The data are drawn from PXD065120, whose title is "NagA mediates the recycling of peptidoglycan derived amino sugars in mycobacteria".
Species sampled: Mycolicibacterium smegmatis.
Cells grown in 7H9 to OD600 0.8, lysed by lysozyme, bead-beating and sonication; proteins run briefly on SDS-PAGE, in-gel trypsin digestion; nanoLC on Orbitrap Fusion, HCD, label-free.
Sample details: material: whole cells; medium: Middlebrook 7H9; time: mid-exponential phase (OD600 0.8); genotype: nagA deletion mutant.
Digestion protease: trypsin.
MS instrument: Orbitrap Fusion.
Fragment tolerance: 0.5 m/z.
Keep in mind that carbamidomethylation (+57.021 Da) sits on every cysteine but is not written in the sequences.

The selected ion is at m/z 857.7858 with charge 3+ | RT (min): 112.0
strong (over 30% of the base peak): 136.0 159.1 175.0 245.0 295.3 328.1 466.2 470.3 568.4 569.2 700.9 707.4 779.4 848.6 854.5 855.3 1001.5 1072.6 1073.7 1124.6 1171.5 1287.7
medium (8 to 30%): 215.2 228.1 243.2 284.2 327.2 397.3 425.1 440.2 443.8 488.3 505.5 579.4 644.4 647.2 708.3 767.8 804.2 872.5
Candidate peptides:
#1 VAILCPQNLDYLVAFFGALYAGR - 99%
Modified residues: only the fixed ones; Molecular formula: C121H183N29O31S; Share of listed intensity explained: 52%; Bonds covered: 13 of 22; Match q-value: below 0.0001; Measured neutral mass: 2570.336 Da; Stretches of unproven order: V1-I3, C5-L9, G17-A18, Y20-G22
Assignments:
175.0 → y(1)
466.2 → y(4)
579.4 → y(5)
707.4 → y(7)
854.5 → y(8)
1001.5 → y(9)
1072.6 → y(10)
1171.5 → y(11)
284.2 → b(3)
397.3 → b(4)
505.5 → b(9)^2
1124.6 → b(10)
1287.7 → b(11)
644.4 → b(11)^2
700.9 → b(12)^2
215.2 → y(2)-NH3
136.0 → Y immonium
708.3 → y(7)+i